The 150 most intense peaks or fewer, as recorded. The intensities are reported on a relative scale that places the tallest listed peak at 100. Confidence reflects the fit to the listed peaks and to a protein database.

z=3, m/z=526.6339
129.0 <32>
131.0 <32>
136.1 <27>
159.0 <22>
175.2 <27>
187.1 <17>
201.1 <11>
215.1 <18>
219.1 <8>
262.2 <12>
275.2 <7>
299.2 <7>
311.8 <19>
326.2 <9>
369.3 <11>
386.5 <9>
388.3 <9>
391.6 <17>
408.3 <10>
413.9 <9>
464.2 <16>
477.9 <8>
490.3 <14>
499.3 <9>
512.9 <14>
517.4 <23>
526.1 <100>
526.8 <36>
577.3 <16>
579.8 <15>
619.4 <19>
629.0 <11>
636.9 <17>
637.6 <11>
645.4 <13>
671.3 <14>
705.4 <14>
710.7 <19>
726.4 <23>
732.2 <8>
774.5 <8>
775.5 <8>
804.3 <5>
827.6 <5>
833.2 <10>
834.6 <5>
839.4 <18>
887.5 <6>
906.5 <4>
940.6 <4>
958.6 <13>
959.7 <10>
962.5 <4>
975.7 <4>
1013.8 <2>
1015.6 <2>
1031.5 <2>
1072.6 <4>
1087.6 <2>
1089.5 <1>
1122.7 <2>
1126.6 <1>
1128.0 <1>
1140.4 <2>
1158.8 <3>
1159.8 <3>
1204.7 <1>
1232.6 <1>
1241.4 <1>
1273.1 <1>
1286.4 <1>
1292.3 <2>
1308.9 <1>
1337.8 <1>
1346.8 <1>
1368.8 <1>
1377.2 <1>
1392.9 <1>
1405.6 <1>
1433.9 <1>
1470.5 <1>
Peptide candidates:
  SAFNSIAIEKEKLK (prob. 99%)
Backbone bonds with an ion: 9 of 13
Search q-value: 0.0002
Protein: Oxysterol-binding protein-related protein 6 (Osbpl6, Q8BXR9)
Residues: 416-429
Protein's organism: Mus musculus
Stretches of unproven order: S1-A2, S5-I6, K12-K14
Peak annotations: 388.3 = y3 | 517.4 = y4 | 645.4 = y5 | 774.5 = y6 | 887.5 = y7 | 958.6 = y8 | 1158.8 = y10 | 579.8 = y10^2 | 636.9 = y11^2 | 710.7 = y12^2 | 159.0 = b2 | 804.3 = b8 | 129.0 = y1-H2O | 499.3 = y4-H2O | 940.6 = y8-H2O | 131.0 = a2 | 959.7 = y8 M+1

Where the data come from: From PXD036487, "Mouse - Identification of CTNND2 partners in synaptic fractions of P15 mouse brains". The sample derives from Mus musculus. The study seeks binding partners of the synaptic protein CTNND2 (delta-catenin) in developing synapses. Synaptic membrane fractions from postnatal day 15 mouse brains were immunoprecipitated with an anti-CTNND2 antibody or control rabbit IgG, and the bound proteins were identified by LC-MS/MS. Conditions of this sample: strain: Swiss; material: brain synaptic membrane fraction; time: postnatal day 15. Protease for the digest: trypsin. Instrument = Orbitrap Fusion; fragmentation = HCD. Expect fragment mass errors of up to 0.5 m/z.